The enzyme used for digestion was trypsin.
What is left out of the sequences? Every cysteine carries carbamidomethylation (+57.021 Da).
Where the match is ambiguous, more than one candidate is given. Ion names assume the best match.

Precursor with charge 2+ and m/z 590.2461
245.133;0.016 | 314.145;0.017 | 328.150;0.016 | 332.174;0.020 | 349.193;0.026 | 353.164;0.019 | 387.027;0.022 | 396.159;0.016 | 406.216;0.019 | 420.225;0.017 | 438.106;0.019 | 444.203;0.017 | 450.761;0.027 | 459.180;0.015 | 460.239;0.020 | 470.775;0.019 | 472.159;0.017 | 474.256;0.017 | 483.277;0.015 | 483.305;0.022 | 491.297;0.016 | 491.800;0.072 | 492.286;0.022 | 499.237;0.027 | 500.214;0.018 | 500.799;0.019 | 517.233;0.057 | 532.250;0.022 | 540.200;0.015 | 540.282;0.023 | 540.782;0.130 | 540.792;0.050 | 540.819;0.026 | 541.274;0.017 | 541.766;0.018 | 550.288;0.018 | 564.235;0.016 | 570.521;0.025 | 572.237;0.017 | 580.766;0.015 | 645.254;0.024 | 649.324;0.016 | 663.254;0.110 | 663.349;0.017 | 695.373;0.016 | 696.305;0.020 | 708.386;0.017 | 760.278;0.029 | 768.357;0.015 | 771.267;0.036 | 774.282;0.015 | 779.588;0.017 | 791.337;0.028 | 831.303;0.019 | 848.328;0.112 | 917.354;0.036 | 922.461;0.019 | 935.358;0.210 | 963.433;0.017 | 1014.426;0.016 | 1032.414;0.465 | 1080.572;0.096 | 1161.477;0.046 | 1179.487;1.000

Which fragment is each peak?
  420.225 y4
  663.254 y5 +Y(+79.97)
  396.159 y6 2+ +Q
  848.328 y7 +G
  935.358 y8 +S
  1032.414 y9 +P
  245.133 b2 +FP
  517.233 b5 +SGQ
  760.278 b6 +Y(+79.97)
  831.303 b7 +A
  774.282 y6-NH3
  917.354 y8-H2O
  459.180 y8-H2O 2+
  314.145 b3-H2O
  499.237 b5-H2O
  500.214 b5-NH3
  1179.487 parent

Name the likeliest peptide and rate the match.
1) FPSGQY(+79.97)ASSR (prob. 99%)

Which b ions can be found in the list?
b2, b5, b6 and b7.

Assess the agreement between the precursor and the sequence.
The mass error is +1.6 ppm, as the calculated m/z is 590.2452.

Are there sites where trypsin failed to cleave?
It has none.

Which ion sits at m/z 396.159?
The signal at m/z 396.159 corresponds to y6 2+, namely the last 6 residues (QYASSR), charge 2+.